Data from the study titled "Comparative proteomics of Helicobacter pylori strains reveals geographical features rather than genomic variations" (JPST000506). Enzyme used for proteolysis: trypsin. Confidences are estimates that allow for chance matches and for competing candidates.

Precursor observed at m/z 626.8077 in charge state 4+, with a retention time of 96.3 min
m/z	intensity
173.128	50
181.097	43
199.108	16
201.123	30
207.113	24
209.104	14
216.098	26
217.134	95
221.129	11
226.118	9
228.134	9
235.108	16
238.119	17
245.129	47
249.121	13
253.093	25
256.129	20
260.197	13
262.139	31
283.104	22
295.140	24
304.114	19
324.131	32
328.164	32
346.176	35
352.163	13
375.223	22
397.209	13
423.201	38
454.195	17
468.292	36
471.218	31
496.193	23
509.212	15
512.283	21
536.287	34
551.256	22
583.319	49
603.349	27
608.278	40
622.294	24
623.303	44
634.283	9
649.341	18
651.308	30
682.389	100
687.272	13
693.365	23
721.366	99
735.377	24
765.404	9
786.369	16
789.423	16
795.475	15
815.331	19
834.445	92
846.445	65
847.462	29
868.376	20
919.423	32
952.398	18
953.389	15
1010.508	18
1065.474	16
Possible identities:
* AYEH(cam)EQHISESINNIVDHAIK	0.35
* (cam)-AYEHEQHISESINNIVDHAIK	0.15
* AYEHE(cam)QHISESINNIVDHAIK	0.10
* AYE(cam)HEQHISESINNIVDHAIK	0.10
Too few site-determining ions to place the modification firmly.
Fragment annotation for the first candidate:
207.113  a2
228.134  y6^3+
235.108  b2
260.197  y2
304.114  int SES
324.131  int DHA
352.163  int VDH
423.201  int VDHA
468.292  y4
512.283  y9^2+
583.319  y5
608.278  b15^3+
682.389  y6
687.272  b5
795.475  y7
815.331  b6
952.398  b7
1065.474  b8